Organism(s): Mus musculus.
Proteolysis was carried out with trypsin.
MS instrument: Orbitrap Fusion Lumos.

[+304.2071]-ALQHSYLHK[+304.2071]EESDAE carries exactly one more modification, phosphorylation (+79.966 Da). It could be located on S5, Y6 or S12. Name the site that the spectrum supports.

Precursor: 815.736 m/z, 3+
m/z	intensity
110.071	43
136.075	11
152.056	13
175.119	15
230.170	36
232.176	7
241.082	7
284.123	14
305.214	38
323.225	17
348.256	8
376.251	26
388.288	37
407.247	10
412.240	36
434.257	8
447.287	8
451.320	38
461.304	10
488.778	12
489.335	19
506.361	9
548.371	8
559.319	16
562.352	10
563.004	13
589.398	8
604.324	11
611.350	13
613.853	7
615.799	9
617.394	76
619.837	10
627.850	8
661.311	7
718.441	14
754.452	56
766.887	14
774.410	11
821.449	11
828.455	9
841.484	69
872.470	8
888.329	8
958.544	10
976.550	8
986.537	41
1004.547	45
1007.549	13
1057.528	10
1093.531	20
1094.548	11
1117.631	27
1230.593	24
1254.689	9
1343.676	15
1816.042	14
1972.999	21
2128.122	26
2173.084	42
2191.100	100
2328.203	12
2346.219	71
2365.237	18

The residue carrying it is S12: [+304.2071]-ALQHSYLHK[+304.2071]EES[+79.9663]DAE. Agreement with b7++ at 559.319, b6 at 1004.547 and b7 at 1117.631 is found for S12 but not for Y6. There is a fit between b5 at 841.484, b6 at 1004.547 and b7 at 1117.631 and S12, and none between b5 at 841.484, b6 at 1004.547 and b7 at 1117.631 and S5.

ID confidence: 99%
Annotation: [(617.394, "b3"), (841.484, "b5"), (754.452, "b4"), (1004.547, "b6"), (110.071, "H immonium"), (986.537, "b6-H2O"), (305.214, "tag ion"), (412.240, "b5-H2O++"), (1117.631, "b7"), (376.251, "b1"), (1230.593, "y8-H3PO4"), (1093.531, "y7-H3PO4"), (489.335, "b2"), (559.319, "b7++"), (1343.676, "y9-H3PO4"), (1816.042, "b10"), (1007.549, "b12-H3PO4++"), (136.075, "Y immonium"), (562.352, "int(K[+304.2071]E)"), (615.799, "y8-H3PO4++"), (1254.689, "b8"), (828.455, "int(HK[+304.2071]EE)"), (348.256, "a1"), (589.398, "a3"), (627.850, "b8++"), (976.550, "a6")]